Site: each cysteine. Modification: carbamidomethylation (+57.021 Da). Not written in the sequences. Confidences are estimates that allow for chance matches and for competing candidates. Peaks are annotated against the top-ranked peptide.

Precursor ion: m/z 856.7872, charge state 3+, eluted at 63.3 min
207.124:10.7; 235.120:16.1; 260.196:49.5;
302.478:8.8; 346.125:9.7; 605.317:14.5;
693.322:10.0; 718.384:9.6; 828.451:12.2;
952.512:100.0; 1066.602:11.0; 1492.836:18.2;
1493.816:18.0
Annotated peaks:
y2 +IK	260.20
y5 +TDE	605.32
y6 +I	718.38
y8 +PH	952.51
y13	1492.84
internal PH-CO	207.12
internal PH	235.12
internal TDE	346.13
internal PHITDE	693.32
Best candidate: ERRGEYLGDTVQVIPHITDEIK
ID confidence: 60%
Other candidates: something else (40%)
Precursor neutral mass: 2567.340 Da

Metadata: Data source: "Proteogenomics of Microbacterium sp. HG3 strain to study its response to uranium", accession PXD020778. This sample is of Microbacterium sp. origin. The sample: strain: HG3. The protease used was trypsin. Measurements were performed with Q Exactive HF as the instrument.